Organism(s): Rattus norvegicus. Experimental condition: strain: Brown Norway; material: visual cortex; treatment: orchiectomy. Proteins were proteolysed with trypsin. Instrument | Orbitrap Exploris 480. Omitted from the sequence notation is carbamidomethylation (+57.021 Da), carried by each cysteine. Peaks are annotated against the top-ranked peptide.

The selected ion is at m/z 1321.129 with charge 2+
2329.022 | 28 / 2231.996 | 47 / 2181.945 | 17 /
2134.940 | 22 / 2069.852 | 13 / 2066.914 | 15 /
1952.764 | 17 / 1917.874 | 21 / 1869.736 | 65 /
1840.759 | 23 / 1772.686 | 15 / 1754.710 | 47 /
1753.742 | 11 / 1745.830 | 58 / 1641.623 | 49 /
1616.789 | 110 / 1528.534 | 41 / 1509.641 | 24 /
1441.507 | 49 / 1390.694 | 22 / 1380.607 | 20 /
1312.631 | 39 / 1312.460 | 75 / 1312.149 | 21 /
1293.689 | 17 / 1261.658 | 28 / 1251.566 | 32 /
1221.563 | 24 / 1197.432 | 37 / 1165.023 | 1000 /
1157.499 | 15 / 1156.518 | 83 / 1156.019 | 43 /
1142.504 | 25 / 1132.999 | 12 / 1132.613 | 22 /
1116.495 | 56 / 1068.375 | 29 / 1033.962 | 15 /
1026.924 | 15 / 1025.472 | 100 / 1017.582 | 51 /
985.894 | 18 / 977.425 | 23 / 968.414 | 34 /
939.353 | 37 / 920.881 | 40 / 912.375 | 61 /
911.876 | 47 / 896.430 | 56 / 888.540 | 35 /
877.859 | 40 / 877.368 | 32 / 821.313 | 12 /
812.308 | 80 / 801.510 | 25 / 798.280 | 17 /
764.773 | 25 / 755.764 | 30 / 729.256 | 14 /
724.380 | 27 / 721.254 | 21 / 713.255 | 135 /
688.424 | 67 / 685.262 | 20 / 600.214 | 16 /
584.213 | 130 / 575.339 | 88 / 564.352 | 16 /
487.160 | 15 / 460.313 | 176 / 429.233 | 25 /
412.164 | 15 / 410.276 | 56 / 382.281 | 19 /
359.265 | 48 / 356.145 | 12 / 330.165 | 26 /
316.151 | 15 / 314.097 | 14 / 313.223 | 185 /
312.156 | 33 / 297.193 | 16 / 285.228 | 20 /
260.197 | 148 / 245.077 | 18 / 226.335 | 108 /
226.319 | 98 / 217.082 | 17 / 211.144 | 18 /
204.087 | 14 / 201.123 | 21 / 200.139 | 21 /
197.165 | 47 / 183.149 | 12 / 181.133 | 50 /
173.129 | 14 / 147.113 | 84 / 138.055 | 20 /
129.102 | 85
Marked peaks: {"1165.023": "y21(2+)", "313.223": "b3", "460.313": "y4", "260.197": "y2", "584.213": "int. PPGCGD", "1616.789": "y14", "1025.472": "b10", "575.339": "y5", "129.102": "y1-18", "147.113": "y1", "1156.518": "y21-17(2+)", "688.424": "y6", "912.375": "b17-17(2+)", "1745.830": "y15", "1116.495": "y20(2+)", "410.276": "b4", "896.430": "b9", "1017.582": "y9", "359.265": "y3", "911.876": "b17-18(2+)", "2231.996": "y20", "1156.019": "y21-18(2+)", "920.881": "b17(2+)", "888.540": "y8", "968.414": "b18-18(2+)", "312.156": "int. ESI-18", "1251.566": "b12", "877.368": "b16(2+)", "2329.022": "y21", "1261.658": "y11", "724.380": "b7", "330.165": "int. ESI", "429.233": "int. SILD", "801.510": "y7", "1509.641": "b14", "1221.563": "y22(2+)", "977.425": "b18(2+)", "1840.759": "b17", "2134.940": "y19", "1390.694": "y12", "1132.613": "y10", "201.123": "int. SI", "1917.874": "y17", "200.139": "b2", "285.228": "a3", "1380.607": "b13", "382.281": "a4", "211.144": "int. IP", "245.077": "int. DE", "2181.945": "b20", "217.082": "int. ES", "600.214": "int. PEEED", "564.352": "b6", "2066.914": "b19", "1033.962": "b19(2+)", "412.164": "int. PPGC", "487.160": "int. PGCGD", "316.151": "int. DTV", "173.129": "int. SI-28", "729.256": "int. PEEEDE", "1132.999": "b21-18(2+)", "356.145": "int. EPE", "183.149": "int. IP-28"}
Likeliest peptide: KAIPPGCGDEPEEEDESILDTVIK (confidence 0.99)
Elemental formula: C112H181N27O44S
Source protein: Complexin-1 (Cplx1, P63041)
Position in protein: 99-122